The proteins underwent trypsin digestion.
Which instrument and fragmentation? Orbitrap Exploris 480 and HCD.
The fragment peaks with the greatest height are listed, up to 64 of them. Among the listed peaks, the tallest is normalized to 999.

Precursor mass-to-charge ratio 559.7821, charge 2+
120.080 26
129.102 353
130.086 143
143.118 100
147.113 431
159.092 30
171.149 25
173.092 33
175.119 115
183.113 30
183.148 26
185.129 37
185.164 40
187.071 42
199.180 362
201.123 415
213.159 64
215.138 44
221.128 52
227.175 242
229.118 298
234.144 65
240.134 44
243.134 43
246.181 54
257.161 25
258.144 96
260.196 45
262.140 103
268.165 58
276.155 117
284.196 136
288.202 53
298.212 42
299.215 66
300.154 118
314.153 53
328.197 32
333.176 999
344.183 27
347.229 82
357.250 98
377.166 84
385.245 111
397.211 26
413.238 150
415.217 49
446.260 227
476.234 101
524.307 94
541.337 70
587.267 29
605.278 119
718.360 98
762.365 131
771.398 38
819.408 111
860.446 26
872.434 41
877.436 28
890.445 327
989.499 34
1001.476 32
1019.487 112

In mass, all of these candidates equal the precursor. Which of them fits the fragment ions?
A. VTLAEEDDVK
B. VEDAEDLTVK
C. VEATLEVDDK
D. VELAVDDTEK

Final answer: C, VEATLEVDDK.

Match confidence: 0.99
Labelled peaks: 129.102 y_1-H2O, 130.086 y_1-NH3, 147.113 y_1, 201.123 a_2, 229.118 b_2, 262.140 y_2, 300.154 b_3, 344.183 int. TLE, 377.166 y_3, 415.217 int. EATL, 476.234 y_4, 587.267 y_5-H2O, 605.278 y_5, 718.360 y_6, 819.408 y_7, 872.434 y_8-H2O, 890.445 y_8, 1001.476 y_9-H2O, 1019.487 y_9